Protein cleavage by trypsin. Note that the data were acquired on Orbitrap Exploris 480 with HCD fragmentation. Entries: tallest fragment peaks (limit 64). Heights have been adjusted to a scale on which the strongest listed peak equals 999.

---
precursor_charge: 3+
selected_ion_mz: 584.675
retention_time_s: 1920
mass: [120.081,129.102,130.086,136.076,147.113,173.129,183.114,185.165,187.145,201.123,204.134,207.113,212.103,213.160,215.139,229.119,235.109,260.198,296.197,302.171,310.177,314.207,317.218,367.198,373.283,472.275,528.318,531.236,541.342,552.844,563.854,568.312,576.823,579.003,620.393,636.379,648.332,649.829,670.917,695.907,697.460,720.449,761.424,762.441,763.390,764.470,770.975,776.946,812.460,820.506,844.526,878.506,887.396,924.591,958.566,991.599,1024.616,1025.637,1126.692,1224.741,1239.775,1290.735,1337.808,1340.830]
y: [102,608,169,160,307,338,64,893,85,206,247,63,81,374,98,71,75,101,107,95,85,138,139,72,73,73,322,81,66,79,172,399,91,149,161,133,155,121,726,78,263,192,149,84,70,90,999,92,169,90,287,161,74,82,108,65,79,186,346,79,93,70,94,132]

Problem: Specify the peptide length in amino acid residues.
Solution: Length: 15 residues.

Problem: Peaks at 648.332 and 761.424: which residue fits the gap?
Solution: The gap is 113.092, which matches leucine or isoleucine (L/I), residue mass 113.084.

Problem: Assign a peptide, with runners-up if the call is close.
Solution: KAYVADLLNKVNLYK (99%)

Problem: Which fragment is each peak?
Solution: y1-H2O at 129.10 | y1-NH3 at 130.09 | imm Y at 136.08 | y1 at 147.11 | b2-NH3 at 183.11 | y2 at 310.18 | y9++ at 552.84 | precursor-NH3+++ at 579.00 | y5 at 636.38 | b6 at 648.33 | b7 at 761.42 | y6 at 764.47 | y13++ at 776.95 | y14++ at 812.46 | y7 at 878.51 | y8 at 991.60 | y11 at 1290.74
Likely also present: LVTVTITTARPGIIIGK, 3+, precursor 585.04. Ions: y2 at 204.13 | b2 at 213.16 | b3 at 314.21 | y3 at 317.22 | y7 at 697.46 | y11 at 1126.69 | y12 at 1239.78 | y13 at 1340.83